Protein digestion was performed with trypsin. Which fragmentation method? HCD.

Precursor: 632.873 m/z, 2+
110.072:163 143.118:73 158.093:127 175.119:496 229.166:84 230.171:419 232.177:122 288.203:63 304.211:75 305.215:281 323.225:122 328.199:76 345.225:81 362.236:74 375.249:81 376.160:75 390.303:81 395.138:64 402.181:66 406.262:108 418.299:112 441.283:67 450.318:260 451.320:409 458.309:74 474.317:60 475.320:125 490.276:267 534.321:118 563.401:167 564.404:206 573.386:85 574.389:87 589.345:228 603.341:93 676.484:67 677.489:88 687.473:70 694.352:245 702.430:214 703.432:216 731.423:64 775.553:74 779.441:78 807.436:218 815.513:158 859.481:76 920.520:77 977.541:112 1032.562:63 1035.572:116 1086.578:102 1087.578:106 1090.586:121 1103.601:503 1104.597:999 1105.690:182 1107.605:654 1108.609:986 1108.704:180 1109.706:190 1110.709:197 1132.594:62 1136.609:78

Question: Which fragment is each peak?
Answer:
158.093 y1-NH3
175.119 y1
288.203 y2
305.215 whole tag
328.199 y3-NH3
345.225 y3
406.262 b1
441.283 y4-NH3
458.309 y4
534.321 b2
694.352 b3
731.423 y6
779.441 a4
807.436 b4
859.481 y7
920.520 b5
977.541 b6

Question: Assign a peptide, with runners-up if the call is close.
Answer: (tmtpro)-TQC(cam)LLGLR (99%)